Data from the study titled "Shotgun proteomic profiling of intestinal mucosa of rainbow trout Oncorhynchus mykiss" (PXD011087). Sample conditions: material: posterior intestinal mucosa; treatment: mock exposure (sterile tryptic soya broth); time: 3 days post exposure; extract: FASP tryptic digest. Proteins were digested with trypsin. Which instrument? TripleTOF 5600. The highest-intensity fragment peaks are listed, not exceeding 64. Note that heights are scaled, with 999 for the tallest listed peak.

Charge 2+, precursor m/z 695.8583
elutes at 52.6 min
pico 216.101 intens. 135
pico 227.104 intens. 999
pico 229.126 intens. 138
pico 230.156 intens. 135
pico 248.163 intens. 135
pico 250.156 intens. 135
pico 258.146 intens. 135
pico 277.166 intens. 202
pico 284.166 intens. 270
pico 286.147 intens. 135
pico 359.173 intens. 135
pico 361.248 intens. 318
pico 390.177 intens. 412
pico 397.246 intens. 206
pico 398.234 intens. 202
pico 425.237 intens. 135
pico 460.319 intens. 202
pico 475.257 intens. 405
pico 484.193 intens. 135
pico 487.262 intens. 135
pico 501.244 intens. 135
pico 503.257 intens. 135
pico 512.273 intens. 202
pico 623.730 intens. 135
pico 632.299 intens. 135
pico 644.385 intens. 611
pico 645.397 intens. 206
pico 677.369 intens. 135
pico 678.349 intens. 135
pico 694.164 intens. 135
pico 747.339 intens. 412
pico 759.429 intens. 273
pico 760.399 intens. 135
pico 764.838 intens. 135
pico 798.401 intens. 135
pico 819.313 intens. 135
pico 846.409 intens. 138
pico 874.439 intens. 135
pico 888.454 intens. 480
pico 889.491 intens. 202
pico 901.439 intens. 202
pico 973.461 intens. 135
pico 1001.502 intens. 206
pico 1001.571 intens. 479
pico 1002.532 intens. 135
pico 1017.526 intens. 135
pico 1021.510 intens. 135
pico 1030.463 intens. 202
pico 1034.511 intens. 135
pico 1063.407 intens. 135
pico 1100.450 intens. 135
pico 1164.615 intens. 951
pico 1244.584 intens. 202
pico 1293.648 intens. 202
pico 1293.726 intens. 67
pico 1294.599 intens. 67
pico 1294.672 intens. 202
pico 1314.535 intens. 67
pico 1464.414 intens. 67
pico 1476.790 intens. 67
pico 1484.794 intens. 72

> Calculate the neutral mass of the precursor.
Result 1389.702 Da; calc: (m/z − 1.00728) × 2.

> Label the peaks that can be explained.
  248.163 y2 +TK
  361.248 y3 +L
  460.319 y4 +V
  759.429 y7 +DPS
  888.454 y8 +E
  1001.571 y9 +L
  1164.615 y10 +Y
  1293.648 y11 +E
  227.104 b2 +PE
  503.257 b4 +YL
  632.299 b5 +E
  747.339 b6 +D
  1030.463 b9 +PSV
  1244.584 b11 +LT
  475.257 a4
  397.246 PSVL internal

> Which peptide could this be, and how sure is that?
PEYLEDPSVLTK, very high

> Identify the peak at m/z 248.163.
Peak m/z 248.163 -> y2: the last 2 residues (TK), charge 1+.

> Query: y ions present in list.
y2, y3, y4, y7, y8, y9, y10 and y11.

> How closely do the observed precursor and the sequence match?
Calculated m/z: 695.8587; error: -0.5 ppm.